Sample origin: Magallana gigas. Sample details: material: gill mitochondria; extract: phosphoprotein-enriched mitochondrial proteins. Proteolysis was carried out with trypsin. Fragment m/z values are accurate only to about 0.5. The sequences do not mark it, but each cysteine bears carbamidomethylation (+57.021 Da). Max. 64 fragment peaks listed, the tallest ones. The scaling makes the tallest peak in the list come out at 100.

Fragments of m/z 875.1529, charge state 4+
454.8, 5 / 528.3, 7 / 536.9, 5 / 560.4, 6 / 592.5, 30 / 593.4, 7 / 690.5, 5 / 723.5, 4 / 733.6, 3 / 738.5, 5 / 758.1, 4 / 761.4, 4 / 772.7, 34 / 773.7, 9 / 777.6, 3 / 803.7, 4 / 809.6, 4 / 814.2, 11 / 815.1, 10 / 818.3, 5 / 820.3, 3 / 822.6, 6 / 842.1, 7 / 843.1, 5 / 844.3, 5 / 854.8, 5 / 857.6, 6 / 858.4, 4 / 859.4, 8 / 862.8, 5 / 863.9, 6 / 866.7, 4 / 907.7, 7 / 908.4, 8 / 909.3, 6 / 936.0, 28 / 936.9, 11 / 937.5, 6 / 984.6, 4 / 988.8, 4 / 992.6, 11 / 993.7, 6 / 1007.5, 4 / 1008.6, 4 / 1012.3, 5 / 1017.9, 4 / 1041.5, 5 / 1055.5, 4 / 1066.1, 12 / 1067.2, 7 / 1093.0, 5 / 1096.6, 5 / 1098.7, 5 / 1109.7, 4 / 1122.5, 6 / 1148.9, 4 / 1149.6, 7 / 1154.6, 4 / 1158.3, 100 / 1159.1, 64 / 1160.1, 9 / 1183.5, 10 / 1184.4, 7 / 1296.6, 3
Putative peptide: FRCPEAM[+15.9949]FQPSFLGMESSGIHETSYNSIMK, strong
Molecular formula: C152H229N39O48S4; Share of listed intensity explained: 42%; Bonds covered: 6 of 29; Residues whose order the peaks leave open: F1-A6, M7-Q9, G14-K30
Explained peaks: 936.0 is y17++; 992.6 is y18++; 1066.1 is y19++; 1109.7 is y20++; 1158.3 is y21++; 772.7 is y21+++; 761.4 is b6; 1183.5 is b9; 814.2 is b13++; 592.5 is y5 or b9++; 1184.4 is b9 M+1